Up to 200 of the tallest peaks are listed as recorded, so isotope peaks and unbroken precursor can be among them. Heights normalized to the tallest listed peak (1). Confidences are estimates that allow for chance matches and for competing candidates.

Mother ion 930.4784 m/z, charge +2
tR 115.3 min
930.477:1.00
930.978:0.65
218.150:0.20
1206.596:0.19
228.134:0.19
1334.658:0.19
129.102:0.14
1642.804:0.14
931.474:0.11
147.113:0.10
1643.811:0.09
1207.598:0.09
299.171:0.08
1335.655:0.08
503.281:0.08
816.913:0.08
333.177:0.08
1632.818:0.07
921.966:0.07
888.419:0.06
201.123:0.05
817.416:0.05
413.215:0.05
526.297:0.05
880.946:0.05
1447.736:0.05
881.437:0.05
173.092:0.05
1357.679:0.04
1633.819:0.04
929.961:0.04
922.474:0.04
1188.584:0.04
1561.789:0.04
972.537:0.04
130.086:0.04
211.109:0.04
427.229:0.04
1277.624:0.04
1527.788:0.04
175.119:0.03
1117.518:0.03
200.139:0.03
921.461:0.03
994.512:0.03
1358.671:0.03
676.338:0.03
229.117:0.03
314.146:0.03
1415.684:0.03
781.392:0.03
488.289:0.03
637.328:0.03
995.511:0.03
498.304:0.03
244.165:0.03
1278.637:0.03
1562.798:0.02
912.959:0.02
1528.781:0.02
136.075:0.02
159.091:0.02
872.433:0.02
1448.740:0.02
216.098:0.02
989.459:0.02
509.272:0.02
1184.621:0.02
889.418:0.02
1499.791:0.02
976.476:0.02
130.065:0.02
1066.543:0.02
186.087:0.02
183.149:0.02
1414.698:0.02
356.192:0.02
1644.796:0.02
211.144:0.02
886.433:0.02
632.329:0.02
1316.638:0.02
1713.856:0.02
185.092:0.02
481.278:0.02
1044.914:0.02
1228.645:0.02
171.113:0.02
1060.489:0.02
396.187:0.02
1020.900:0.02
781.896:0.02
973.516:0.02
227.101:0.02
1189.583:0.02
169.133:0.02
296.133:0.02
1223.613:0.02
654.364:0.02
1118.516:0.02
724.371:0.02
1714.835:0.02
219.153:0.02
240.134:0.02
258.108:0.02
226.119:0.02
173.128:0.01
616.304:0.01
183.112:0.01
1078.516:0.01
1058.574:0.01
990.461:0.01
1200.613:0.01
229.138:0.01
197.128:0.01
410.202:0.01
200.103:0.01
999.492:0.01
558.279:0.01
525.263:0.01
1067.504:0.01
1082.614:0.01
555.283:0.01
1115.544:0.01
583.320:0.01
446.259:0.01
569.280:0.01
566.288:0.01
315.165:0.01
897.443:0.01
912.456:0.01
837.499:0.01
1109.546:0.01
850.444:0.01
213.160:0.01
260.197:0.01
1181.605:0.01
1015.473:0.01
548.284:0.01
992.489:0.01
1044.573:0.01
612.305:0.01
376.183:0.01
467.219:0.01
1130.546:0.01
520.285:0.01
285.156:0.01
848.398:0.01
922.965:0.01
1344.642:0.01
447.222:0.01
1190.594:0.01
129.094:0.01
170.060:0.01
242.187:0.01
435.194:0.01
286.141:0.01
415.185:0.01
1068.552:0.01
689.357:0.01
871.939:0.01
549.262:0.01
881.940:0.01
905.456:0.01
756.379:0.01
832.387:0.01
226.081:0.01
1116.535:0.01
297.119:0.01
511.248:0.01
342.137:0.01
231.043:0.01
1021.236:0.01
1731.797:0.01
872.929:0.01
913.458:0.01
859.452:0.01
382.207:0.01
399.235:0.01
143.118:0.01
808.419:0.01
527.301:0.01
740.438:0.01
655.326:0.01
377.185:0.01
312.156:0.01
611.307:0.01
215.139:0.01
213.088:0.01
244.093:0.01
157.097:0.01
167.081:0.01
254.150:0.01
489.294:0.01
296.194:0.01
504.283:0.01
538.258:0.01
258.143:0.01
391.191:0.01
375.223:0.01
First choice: KELQDLEQMLEGALDK - 85%; alternatively KELQDLEQMLEGLADK - 5%
PTMs: none
Molecular formula: C79H134N20O29S
Theoretical neutral mass: 1858.9346 Da
Intensity explained: 36%
Bond coverage: 7 of 15
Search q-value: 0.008
Precursor neutral mass: 1858.942 Da
Fragment annotation (top candidate):
129.102 y1-H2O
130.086 y1-NH3
147.113 y1
240.134 b2-H2O
258.143 b2
375.223 y3
446.259 y4
481.278 b4-H2O
503.281 y5
504.283 y5 iso1
549.262 b9-H2O++
558.279 b9++
632.329 y6
921.461 prec-H2O++
921.966 prec-NH3++
922.474 prec-NH3++ iso1
930.477 prec++
930.978 prec++ iso1
931.474 prec++ iso2
1115.544 b9
1228.645 b10
1344.642 y12-NH3
1357.679 b11
1358.671 b11 iso1
1414.698 b12
1713.856 b15
1714.835 y15-NH3

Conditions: Organisms in this study: Homo sapiens and Mus musculus. The proteins had been digested by trypsin. Analysis was carried out on Q Exactive.